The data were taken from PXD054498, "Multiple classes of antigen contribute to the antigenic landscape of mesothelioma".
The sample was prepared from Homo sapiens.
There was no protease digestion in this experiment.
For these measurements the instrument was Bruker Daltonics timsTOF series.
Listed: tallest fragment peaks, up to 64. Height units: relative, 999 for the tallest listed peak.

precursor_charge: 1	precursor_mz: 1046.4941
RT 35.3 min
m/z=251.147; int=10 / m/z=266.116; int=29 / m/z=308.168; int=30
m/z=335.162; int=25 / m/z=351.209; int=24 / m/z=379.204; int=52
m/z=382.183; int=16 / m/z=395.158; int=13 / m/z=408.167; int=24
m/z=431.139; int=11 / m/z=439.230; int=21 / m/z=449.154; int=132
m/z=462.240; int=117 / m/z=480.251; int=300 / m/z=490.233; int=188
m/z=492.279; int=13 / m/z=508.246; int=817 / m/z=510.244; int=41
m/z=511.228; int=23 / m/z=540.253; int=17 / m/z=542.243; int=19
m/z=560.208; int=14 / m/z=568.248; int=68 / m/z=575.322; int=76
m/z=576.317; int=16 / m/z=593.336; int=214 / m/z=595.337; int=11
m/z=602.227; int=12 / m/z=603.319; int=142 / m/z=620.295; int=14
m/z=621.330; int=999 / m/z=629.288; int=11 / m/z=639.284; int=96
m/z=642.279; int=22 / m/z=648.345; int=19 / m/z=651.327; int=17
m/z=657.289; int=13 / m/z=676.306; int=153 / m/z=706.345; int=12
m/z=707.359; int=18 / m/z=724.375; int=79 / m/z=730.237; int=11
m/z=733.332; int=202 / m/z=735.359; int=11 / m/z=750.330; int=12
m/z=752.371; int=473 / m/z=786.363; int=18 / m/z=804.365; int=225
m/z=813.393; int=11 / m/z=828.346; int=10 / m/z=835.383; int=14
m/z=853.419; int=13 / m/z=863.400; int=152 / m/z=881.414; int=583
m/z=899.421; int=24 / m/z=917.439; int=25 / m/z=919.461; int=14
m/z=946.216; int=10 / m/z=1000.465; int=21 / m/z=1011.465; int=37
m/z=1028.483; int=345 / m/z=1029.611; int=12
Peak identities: 251.147 HI internal, 308.168 GHI internal, 379.204 IAGH internal, 382.183 HIM internal, 480.251 a5, 490.233 b5-H2O, 508.246 b5, 511.228 HIME internal, 593.336 a6, 603.319 b6-H2O, 621.330 b6, 676.306 y5, 724.375 a7, 733.332 y6, 752.371 b7, 786.363 y7-H2O, 804.365 y7, 853.419 a8, 863.400 b8-H2O, 881.414 b8, 917.439 y8, 1028.483 precursor-H2O
ID: EIAGHIMEF 99%
Calculated mass: 1045.4903 Da
Explained intensity: 82%
Bond coverage: 8 of 8
From protein: Pumilio homolog 1 (PUM1, Q14671)
Precursor neutral mass: 1045.487 Da
Order not shown by the fragments: none